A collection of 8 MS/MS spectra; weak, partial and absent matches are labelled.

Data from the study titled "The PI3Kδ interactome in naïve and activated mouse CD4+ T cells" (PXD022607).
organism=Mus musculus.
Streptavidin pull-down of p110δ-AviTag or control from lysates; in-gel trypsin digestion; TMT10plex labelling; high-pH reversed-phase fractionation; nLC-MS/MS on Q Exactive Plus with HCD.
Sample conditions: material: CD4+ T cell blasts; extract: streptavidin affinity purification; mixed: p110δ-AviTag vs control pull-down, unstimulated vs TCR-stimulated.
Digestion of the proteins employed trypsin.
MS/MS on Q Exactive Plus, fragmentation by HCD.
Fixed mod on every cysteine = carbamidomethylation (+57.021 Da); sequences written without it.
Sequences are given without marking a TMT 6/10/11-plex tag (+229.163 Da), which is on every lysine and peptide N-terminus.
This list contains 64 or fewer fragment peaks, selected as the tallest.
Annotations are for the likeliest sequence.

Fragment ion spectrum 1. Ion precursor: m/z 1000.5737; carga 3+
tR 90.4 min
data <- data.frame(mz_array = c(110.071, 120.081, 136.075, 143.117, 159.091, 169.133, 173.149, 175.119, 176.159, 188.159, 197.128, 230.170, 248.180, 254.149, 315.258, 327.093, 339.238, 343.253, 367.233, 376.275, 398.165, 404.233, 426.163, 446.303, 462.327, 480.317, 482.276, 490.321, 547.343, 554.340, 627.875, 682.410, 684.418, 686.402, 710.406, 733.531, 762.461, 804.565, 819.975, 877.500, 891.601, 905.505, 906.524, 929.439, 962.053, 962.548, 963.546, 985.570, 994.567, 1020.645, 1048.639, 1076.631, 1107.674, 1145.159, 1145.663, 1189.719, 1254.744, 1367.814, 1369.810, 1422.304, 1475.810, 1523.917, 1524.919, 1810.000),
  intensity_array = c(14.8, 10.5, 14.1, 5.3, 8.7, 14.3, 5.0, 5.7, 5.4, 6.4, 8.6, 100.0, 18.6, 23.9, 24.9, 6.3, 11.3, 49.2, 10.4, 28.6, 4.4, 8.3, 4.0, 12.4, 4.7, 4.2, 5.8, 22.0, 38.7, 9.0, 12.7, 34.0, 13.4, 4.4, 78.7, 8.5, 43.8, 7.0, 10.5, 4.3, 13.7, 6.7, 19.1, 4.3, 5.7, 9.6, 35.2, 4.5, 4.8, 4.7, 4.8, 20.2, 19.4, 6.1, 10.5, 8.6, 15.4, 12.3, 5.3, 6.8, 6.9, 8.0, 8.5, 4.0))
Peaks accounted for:
  376.28 y(1) +K
  733.53 y(2) +K
  804.57 y(3) +A
  891.60 y(4) +S
  446.30 y(4)^2
  1020.65 y(5) +E
  1107.67 y(6) +S
  554.34 y(6)^2
  1254.74 y(7) +F
  627.88 y(7)^2
  1367.81 y(8) +L
  684.42 y(8)^2
  1523.92 y(10) +GV
  762.46 y(10)^2
  819.98 y(11)^2 +N(+0.98)
  1810.00 y(13) +GN
  905.51 y(13)^2
  962.05 y(14)^2 +I
  1145.16 y(18)^2
  343.25 b(1) +I
  490.32 b(2) +F
  547.34 b(3) +G
  710.41 b(4) +Y
  906.52 b(6) +PV
  963.55 b(7) +G
  1076.63 b(8) +I
  1189.72 b(9) +I
  1475.81 b(12) +GNN(+0.98)
  315.26 a(1)
  462.33 a(2)
  682.41 a(4)
  1048.64 a(8)
  994.57 precursor-17^3
  169.13 int PV-28
  197.13 int PV
  254.15 int PVG
  367.23 int PVGI
  480.32 int PVGII
  120.08 immonium F
  136.08 immonium Y
  230.17 whole tag
  962.55 y(14)^2 13C
  1145.66 y(18)^2 13C
  1524.92 y(10) 13C
Ranking:
- IFGYPVGIIGNN(+0.98)GVLFSESAKK via the M+1 peak (prob. 90%)
Chemical formula: C132[13C]12H227N28[15N]3O37
Order not shown by the fragments: P5-V6, G10-N11, G13-V14

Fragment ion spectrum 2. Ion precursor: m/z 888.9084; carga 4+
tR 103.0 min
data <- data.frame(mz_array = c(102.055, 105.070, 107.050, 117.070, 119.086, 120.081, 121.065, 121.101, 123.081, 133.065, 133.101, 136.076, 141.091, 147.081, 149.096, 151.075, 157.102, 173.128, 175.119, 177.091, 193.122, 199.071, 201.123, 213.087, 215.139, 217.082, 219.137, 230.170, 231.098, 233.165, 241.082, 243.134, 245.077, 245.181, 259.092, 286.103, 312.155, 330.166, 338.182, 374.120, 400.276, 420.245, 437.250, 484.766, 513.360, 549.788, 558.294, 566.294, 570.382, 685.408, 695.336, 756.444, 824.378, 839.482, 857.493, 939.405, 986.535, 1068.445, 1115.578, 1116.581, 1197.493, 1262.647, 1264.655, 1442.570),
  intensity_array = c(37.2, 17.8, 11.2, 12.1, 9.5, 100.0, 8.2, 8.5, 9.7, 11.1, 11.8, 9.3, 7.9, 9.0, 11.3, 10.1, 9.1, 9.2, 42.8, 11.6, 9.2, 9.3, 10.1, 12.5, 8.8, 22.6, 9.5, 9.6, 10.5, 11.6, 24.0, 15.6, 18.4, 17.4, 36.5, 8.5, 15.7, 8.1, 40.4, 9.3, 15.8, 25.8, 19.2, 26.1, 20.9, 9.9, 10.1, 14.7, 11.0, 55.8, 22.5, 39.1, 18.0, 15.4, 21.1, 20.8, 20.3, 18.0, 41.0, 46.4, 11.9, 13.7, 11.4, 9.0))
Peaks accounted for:
  175.12 y(1) +R
  338.18 y(2) +Y
  437.25 y(3) +V
  566.29 y(4) +E
  695.34 y(5) +E
  824.38 y(6) +E
  939.41 y(7) +D
  1068.45 y(8) +E
  1197.49 y(9) +E
  400.28 b(2) +GL
  513.36 b(3) +L
  570.38 b(4) +G
  685.41 b(5) +D
  756.44 b(6) +A
  857.49 b(7) +T
  986.54 b(8) +E
  1115.58 b(9) +E
  1262.65 b(10) +F
  839.48 b(7)-18
  173.13 int SL-28
  199.07 int ES-18
  201.12 int SL
  213.09 int TE-18
  215.14 int IE-28
  217.08 int ES
  231.10 int TE
  241.08 int EE-18
  243.13 int IE
  245.08 int DE
  259.09 int EE
  312.16 int IES-18
  330.17 int IES
  374.12 int DEE
  102.06 immonium E
  120.08 immonium F
  136.08 immonium Y
  230.17 whole tag
  1116.58 b(9) 13C
Ranking:
- GLLGDATEEFIESLDSTTDEEEDEEEVYR via the M+3 peak (prob. 99%)
Chemical formula: C147[13C]4H230N33[15N]O64
Order not shown by the fragments: G1-L2, I11-E20

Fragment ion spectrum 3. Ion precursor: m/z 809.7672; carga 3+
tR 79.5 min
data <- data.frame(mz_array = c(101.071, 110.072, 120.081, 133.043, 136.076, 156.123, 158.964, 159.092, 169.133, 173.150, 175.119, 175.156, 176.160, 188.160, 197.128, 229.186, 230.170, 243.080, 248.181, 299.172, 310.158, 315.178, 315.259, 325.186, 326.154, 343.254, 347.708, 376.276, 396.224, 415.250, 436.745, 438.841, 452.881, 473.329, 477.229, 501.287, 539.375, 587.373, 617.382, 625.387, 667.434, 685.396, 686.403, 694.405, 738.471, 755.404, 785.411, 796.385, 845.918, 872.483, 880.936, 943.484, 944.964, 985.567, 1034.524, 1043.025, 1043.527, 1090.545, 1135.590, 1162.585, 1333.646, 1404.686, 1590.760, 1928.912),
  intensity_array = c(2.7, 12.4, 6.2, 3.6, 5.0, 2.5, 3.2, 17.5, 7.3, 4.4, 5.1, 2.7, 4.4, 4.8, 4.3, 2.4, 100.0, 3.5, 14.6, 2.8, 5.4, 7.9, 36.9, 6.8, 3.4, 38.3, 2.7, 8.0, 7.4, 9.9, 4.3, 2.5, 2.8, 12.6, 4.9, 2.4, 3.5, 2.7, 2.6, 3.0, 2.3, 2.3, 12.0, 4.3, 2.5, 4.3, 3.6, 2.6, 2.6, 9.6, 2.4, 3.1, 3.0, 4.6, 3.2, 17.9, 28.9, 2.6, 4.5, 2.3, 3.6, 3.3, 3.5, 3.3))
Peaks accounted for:
  376.28 y(1) +K
  473.33 y(2) +P
  587.37 y(3) +N
  1090.55 y(8)
  1333.65 y(10) +GW
  1404.69 y(11) +A
  1590.76 y(12) +W
  880.94 y(14)^2 +AV
  944.96 y(15)^2 +Q
  1043.03 y(17)^2 +PV
  343.25 b(1) +I
  539.38 b(3) +PV
  667.43 b(4) +Q
  738.47 b(5) +A
  315.26 a(1)
  299.17 int VQA
  325.19 int PVQ
  396.22 int PVQA
  101.07 immonium Q
  110.07 immonium H
  159.09 immonium W
  230.17 whole tag
  1043.53 y(17)^2 13C
Ranking:
- IPVQAVWAGWGHASENPK + a sodium ion in place of a proton (+21.982 Da) (site open) (prob. 90%)

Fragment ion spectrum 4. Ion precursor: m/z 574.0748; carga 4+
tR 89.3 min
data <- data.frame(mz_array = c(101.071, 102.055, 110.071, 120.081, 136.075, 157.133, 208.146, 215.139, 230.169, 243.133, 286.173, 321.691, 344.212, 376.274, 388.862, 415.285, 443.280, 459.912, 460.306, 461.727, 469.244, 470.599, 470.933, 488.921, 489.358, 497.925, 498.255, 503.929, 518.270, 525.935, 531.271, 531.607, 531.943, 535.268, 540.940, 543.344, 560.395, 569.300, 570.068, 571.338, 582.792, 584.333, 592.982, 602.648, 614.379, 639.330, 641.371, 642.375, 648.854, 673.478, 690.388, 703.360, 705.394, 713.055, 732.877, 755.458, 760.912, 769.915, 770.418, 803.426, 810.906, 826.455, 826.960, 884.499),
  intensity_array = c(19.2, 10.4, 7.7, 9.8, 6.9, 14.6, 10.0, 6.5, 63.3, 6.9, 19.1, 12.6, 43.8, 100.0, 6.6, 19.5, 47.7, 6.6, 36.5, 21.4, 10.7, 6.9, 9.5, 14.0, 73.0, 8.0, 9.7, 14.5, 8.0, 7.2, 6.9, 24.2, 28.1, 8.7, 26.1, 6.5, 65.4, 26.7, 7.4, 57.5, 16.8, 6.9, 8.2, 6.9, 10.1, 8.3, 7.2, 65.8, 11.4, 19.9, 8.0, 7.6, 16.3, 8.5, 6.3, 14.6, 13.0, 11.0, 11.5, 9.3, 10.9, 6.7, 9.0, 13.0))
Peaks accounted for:
  376.27 y(1) +K
  489.36 y(2) +L
  560.40 y(3) +A
  673.48 y(4) +L
  648.85 y(9)^2
  705.39 y(10)^2 +I
  769.92 y(11)^2 +E
  826.46 y(12)^2 +L
  344.21 b(1) +N
  443.28 b(2) +V
  571.34 b(3) +Q
  642.38 b(4) +A
  755.46 b(5) +L
  884.50 b(6) +E
  760.91 y(11)-18^2
  415.29 a(2)
  543.34 a(3)
  614.38 a(4)
  215.14 int LE-28
  243.13 int LE
  101.07 immonium Q
  102.06 immonium E
  230.17 whole tag
  770.42 y(11)^2 13C
  826.96 y(12)^2 13C
Ranking:
- NVQALEIELQSQLALK and a calcium ion in place of two protons (+37.947 Da), position not fixed by the fragments (prob. 90%)

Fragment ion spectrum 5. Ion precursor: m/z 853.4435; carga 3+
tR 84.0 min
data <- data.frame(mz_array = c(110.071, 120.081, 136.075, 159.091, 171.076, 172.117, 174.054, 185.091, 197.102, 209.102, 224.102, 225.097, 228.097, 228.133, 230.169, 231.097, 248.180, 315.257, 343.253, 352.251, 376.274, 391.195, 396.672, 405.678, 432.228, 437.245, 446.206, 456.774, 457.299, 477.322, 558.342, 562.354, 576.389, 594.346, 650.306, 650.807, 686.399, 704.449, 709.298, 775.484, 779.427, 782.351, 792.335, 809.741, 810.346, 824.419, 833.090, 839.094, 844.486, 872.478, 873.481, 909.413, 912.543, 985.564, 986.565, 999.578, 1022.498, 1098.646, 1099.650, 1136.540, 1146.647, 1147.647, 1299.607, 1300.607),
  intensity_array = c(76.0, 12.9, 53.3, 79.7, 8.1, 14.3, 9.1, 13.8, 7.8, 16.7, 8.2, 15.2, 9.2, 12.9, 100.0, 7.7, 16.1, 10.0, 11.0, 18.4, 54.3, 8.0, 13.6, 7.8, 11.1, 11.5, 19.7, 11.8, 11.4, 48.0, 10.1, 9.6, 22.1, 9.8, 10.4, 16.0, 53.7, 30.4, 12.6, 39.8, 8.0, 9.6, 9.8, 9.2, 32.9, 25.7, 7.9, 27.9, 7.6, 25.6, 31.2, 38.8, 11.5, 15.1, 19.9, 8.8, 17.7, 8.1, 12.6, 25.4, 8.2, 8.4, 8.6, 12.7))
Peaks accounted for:
  376.27 y(1) +K
  477.32 y(2) +T
  576.39 y(3) +V
  704.45 y(4) +Q
  775.48 y(5) +A
  912.54 y(6) +H
  456.77 y(6)^2
  999.58 y(7) +S
  1146.65 y(8) +F
  432.23 b(2) +SD
  709.30 b(4) +M(+31.99)N
  810.35 b(5) +T
  909.41 b(6) +V
  1022.50 b(7) +L
  1136.54 b(8) +N
  1299.61 b(9) +Y
  792.34 b(5)-18
  782.35 a(5)
  197.10 int SH-28
  209.10 int HA
  225.10 int SH
  228.13 int LN
  391.20 int LNY
  110.07 immonium H
  120.08 immonium F
  136.08 immonium Y
  230.17 whole tag
  1147.65 y(8) 13C
  1300.61 b(9) 13C
Ranking:
- SDM(+31.99)NTVLNYIFSHAQVTK (prob. 90%)
Chemical formula: C107[13C]8H182N26[15N]2O35S
Precursor error: -6.5 ppm
Order not shown by the fragments: S1-D2, M3-N4

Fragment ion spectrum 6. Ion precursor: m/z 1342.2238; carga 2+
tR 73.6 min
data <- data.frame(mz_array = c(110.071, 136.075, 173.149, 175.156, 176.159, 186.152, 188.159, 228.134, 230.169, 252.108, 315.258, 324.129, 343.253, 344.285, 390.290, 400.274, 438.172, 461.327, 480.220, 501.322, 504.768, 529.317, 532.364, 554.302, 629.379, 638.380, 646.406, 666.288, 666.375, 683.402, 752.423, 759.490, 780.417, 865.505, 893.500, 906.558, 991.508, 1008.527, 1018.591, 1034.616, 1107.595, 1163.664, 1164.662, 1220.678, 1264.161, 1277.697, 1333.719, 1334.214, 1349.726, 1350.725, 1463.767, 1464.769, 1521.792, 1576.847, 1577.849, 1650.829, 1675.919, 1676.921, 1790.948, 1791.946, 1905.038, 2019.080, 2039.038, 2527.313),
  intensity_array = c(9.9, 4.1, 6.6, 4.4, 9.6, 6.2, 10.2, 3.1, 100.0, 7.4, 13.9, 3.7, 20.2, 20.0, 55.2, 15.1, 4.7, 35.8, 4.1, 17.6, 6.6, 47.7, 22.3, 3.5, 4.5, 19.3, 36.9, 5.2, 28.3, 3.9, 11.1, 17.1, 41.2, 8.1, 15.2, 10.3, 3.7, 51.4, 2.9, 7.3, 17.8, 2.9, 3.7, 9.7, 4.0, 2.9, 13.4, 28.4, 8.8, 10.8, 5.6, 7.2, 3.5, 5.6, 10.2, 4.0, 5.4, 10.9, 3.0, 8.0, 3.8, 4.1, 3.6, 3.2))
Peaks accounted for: no ion series assigned
Ranking: no reliable match

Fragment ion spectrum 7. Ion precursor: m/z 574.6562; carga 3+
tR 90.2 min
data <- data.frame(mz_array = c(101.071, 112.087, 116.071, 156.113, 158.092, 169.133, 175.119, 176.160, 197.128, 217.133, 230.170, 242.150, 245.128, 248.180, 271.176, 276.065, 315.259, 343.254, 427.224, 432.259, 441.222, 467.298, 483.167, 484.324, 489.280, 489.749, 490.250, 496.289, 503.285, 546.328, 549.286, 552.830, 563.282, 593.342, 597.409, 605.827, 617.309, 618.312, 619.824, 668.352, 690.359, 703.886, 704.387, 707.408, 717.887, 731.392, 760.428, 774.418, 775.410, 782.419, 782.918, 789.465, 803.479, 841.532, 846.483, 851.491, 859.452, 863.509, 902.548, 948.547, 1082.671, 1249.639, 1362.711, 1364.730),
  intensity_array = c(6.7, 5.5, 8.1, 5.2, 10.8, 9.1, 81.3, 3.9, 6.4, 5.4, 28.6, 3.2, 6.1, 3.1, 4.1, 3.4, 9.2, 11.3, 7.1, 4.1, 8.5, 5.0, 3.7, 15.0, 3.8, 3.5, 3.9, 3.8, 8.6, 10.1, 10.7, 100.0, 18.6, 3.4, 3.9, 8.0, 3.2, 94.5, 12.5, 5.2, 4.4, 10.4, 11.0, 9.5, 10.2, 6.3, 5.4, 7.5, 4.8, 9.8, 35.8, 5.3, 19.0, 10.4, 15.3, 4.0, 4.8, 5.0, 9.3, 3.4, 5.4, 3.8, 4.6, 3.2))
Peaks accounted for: no ion series assigned
Ranking: not identified

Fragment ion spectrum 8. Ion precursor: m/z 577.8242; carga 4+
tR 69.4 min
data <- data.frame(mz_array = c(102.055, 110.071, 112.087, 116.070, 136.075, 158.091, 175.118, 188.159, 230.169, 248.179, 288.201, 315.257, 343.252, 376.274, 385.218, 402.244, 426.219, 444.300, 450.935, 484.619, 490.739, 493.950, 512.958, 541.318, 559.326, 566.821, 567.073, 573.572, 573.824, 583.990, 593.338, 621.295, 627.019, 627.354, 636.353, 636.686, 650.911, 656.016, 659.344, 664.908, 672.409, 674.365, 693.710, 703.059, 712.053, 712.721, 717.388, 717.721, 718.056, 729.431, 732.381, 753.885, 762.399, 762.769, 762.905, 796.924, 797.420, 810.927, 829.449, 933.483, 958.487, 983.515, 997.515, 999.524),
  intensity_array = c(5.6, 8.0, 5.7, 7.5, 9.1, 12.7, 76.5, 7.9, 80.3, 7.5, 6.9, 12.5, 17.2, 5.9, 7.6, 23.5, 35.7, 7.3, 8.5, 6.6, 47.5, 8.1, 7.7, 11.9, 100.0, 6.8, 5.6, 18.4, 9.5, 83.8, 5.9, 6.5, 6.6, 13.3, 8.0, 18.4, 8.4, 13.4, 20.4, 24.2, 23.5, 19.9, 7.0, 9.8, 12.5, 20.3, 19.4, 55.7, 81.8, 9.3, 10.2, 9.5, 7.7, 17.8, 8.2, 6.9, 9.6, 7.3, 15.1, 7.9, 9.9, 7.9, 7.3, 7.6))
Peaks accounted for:
  175.12 y(1) +R
  288.20 y(2) +L
  402.24 y(3) +N
  659.34 y(6) +GAE
  829.45 y(8) +GL
  490.74 y(9)^2 +E(+21.98)
  762.40 y(12)^2 +GKE
  583.99 y(14)^3 +II
  983.52 y(16)^2 +TD
  656.02 y(16)^3
  343.25 b(1) +I
  444.30 b(2) +T
  559.33 b(3) +D
  672.41 b(4) +I
  664.91 b(8)^2
  158.09 y(1)-17
  385.22 y(3)-17
  753.89 y(12)-17^2
  541.32 b(3)-18
  315.26 a(1)
  573.57 precursor-17^4
  102.06 immonium E
  112.09 immonium R-17
  230.17 whole tag
  573.82 precursor-17^4 13C
  762.91 y(12)^2 13C
Ranking:
- ITDIIGKEEGLGAENLR, carrying a sodium ion in place of a proton (+21.982 Da) at an undetermined site (prob. 90%)